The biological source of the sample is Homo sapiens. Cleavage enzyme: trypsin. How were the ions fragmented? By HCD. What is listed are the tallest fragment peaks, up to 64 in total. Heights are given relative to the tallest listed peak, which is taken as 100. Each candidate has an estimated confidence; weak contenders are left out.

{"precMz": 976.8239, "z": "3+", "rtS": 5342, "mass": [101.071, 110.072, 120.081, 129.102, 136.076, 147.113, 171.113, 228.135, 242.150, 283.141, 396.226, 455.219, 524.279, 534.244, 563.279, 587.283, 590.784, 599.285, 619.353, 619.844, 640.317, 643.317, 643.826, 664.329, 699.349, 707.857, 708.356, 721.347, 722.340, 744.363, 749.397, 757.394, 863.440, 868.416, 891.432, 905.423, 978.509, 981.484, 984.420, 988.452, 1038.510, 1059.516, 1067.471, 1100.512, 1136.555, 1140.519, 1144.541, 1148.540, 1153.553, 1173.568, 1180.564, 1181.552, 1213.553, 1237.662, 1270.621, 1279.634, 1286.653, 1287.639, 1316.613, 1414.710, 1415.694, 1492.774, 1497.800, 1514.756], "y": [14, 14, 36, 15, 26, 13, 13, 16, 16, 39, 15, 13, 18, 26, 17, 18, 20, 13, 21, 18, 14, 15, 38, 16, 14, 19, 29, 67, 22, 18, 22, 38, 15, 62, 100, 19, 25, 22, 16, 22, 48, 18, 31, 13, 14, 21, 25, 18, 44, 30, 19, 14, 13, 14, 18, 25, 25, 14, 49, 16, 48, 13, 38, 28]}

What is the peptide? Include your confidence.
SRQAAETFPANIQVVYDGLFGTNTNSK
Assignment confidence: 99%

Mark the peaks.
101.071 = imm(Q), 120.081 = imm(F), 129.102 = y1-H2O, 136.076 = imm(Y), 147.113 = y1, 171.113 = internal GL, 228.135 = internal NI, 242.150 = internal IQ, 283.141 = internal PAN, 396.226 = internal PANI, 563.279 = y5, 587.283 = b11²⁺, 643.317 = b6, 643.826 = b12²⁺, 664.329 = y6, 699.349 = b13-NH3²⁺, 707.857 = b13²⁺, 708.356 = b13²⁺ iso1, 721.347 = y7, 744.363 = b7, 757.394 = b14²⁺, 863.440 = a8, 868.416 = y8, 891.432 = b8, 1038.510 = y10, 1059.516 = b10, 1153.553 = y11, 1173.568 = b11, 1270.621 = y24-NH3²⁺, 1286.653 = b12, 1316.613 = y12, 1414.710 = b13, 1415.694 = y13, 1514.756 = y14

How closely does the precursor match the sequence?
By calculation the m/z is 976.8211, which means an error of +2.9 ppm.